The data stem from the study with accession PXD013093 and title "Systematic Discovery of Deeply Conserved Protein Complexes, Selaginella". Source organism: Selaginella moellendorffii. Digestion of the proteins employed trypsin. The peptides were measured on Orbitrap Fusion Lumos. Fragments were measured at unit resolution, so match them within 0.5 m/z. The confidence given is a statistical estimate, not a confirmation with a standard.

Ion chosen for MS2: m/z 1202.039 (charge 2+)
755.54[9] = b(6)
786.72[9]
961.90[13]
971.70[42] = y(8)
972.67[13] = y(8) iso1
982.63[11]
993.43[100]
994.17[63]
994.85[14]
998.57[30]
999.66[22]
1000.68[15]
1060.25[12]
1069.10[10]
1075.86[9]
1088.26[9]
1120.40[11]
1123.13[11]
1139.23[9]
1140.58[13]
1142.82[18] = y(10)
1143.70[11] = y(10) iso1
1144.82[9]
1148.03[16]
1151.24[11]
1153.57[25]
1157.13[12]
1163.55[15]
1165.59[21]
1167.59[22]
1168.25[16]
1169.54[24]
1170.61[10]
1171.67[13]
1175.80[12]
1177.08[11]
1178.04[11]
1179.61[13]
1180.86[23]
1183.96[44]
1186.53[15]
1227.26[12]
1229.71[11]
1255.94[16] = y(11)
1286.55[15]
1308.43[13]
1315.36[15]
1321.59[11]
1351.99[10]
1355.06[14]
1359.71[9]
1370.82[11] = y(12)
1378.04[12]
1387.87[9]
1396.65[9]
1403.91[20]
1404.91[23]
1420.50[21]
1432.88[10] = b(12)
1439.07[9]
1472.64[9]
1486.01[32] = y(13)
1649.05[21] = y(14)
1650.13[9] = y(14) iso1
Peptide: VYDYDVYN[Deamidated]DLGNPDNDIELR
How sure: toss-up
Other contenders: none close
Neutral mass: 2402.063 Da